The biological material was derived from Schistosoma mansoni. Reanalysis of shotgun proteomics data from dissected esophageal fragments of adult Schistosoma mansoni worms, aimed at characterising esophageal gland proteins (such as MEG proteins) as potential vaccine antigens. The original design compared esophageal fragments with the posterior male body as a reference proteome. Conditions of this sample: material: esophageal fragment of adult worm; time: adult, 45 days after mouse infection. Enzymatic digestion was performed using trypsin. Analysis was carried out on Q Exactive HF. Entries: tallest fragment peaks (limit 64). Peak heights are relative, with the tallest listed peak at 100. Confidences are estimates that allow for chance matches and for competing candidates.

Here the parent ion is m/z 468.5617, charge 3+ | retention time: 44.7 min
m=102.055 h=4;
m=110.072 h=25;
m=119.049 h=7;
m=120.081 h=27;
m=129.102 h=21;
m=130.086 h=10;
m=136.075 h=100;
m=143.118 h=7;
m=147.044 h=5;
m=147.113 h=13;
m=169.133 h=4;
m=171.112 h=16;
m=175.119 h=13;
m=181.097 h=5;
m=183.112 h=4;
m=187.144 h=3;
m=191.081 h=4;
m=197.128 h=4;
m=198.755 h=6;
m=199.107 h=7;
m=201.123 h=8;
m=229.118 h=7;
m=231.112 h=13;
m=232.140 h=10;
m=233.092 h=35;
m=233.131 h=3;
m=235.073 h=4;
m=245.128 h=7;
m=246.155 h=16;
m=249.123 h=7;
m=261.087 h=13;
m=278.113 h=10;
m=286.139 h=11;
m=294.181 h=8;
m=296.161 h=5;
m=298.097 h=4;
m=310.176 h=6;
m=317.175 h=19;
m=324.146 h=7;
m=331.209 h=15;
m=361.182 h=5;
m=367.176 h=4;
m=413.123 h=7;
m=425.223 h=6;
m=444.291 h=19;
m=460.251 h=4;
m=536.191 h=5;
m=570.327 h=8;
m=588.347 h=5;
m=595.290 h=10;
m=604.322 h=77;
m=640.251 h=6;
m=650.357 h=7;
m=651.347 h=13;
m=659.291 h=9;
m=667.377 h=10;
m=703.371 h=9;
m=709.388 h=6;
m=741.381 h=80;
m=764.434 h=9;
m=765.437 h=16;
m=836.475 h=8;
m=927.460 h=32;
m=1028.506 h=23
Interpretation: YNPTWHC[Carbamidomethyl]IVGR as its M+1 isotope
Chance of being right: 90%
PTMs: carbamidomethylation on C7
Calculated monoisotopic mass: 1401.6612 Da
Observed mass: 1402.663 Da (M+1 peak)
Order not shown by the fragments: Y1-N2
Explained peaks: 136.075 [Imm-Y], 741.381 [y6], 604.322 [y5], 927.460 [y7], 110.072 [Imm-H], 1028.506 [y8], 444.291 [y4], 171.112 [PT-CO internal], 331.209 [y3], 261.087 [b2-NH3], 175.119 [y1], 232.140 [y2], 278.113 [b2], 199.107 [PT internal], 324.146 [WH internal], 181.097 [PT-H2O internal], 298.097 [HC[Carbamidomethyl] internal]
Likely co-fragmented peptide: NLHC[Carbamidomethyl]DPPFLYK (3+), giving 147.113 [y1], 310.176 [y2], 570.327 [y4], 640.251 [b5], 667.377 [y5], 764.434 [y6]